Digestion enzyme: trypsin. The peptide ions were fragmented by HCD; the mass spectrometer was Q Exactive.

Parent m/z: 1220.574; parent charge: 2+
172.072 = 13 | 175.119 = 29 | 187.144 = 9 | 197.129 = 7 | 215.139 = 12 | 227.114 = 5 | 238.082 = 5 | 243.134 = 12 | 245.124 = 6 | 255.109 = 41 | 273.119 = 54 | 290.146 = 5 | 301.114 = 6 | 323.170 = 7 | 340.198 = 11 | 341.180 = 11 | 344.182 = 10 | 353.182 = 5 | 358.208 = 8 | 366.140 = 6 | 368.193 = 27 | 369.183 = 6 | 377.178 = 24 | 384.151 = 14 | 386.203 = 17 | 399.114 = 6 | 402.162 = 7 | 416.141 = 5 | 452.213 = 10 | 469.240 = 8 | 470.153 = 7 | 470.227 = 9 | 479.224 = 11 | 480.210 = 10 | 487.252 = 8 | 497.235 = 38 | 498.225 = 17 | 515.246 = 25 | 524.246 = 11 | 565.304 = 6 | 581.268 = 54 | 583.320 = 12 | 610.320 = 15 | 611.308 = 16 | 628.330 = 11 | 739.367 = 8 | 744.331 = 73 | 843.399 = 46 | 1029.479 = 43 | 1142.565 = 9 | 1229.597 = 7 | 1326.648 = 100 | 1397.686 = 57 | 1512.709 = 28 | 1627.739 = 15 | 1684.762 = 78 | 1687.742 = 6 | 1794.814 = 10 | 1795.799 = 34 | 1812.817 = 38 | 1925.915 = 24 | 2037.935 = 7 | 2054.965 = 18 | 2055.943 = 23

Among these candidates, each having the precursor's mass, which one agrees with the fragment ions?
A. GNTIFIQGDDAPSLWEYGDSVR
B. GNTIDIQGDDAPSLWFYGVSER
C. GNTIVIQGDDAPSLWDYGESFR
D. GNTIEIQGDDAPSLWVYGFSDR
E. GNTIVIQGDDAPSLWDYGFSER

The answer is GNTIEIQGDDAPSLWVYGFSDR, option D.

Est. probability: 99%
Ions assigned:
- 172.072: b2
- 175.119: y1
- 187.144: int TI-CO
- 197.129: int TI-H2O
- 215.139: int TI
- 243.134: int IE
- 245.124: a3
- 255.109: b3-H2O
- 273.119: b3
- 290.146: y2
- 301.114: int QGD
- 344.182: int TIE
- 358.208: a4
- 368.193: b4-H2O
- 377.178: y3
- 386.203: b4
- 416.141: int QGDD
- 487.252: a5
- 497.235: b5-H2O
- 515.246: b5
- 524.246: y4
- 581.268: y5
- 583.320: int PSLWV
- 610.320: b6-H2O
- 611.308: b6-NH3
- 628.330: b6
- 739.367: b7-NH3
- 744.331: y6
- 843.399: y7
- 1029.479: y8
- 1142.565: y9
- 1229.597: y10
- 1326.648: y11
- 1397.686: y12
- 1512.709: y13
- 1627.739: y14
- 1684.762: y15
- 1794.814: y16-H2O
- 1795.799: y16-NH3
- 1812.817: y16
- 1925.915: y17
- 2037.935: y18-NH3